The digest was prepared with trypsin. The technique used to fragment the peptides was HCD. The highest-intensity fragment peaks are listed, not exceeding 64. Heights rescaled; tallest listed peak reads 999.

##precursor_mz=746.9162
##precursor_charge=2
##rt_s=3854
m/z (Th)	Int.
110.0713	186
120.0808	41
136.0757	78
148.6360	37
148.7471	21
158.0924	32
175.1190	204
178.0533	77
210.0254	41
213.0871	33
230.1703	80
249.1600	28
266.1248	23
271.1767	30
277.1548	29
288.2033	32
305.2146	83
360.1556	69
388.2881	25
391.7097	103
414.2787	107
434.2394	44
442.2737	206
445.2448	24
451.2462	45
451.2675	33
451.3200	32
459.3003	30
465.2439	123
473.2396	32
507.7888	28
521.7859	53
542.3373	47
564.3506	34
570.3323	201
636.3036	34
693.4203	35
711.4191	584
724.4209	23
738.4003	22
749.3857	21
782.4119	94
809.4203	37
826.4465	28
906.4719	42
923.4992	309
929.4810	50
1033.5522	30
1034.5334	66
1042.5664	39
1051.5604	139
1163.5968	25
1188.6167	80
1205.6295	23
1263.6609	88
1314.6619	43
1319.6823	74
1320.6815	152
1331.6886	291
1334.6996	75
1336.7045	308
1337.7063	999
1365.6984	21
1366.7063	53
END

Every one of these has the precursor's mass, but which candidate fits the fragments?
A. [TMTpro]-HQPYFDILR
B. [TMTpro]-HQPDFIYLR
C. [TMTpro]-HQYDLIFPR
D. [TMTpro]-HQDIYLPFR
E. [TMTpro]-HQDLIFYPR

B = [TMTpro]-HQPDFIYLR.

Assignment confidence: 99%
Assignments:
| m/z | ion |
|---|---|
| 175.1190 | y1 |
| 288.2033 | y2 |
| 451.2675 | y3 |
| 564.3506 | y4 |
| 711.4191 | y5 |
| 826.4465 | y6 |
| 923.4992 | y7 |
| 1051.5604 | y8 |
| 442.2737 | b1 |
| 570.3323 | b2 |
| 782.4119 | b4 |
| 391.7097 | b4++ |
| 929.4810 | b5 |
| 465.2439 | b5++ |
| 1042.5664 | b6 |
| 521.7859 | b6++ |
| 1205.6295 | b7 |
| 158.0924 | y1-NH3 |
| 271.1767 | y2-NH3 |
| 434.2394 | y3-NH3 |
| 809.4203 | y6-NH3 |
| 906.4719 | y7-NH3 |
| 1033.5522 | y8-H2O |
| 1034.5334 | y8-NH3 |
| 414.2787 | a1 |
| 542.3373 | a2 |
| 738.4003 | precursor-NH3++ |
| 213.0871 | internal PD |
| 249.1600 | internal IY-CO |
| 277.1548 | internal IY |
| 360.1556 | internal PDF |
| 473.2396 | internal PDFI |
| 636.3036 | internal PDFIY |
| 749.3857 | internal PDFIYL |
| 110.0713 | H immonium |
| 120.0808 | F immonium |
| 136.0757 | Y immonium |
| 305.2146 | tag ion |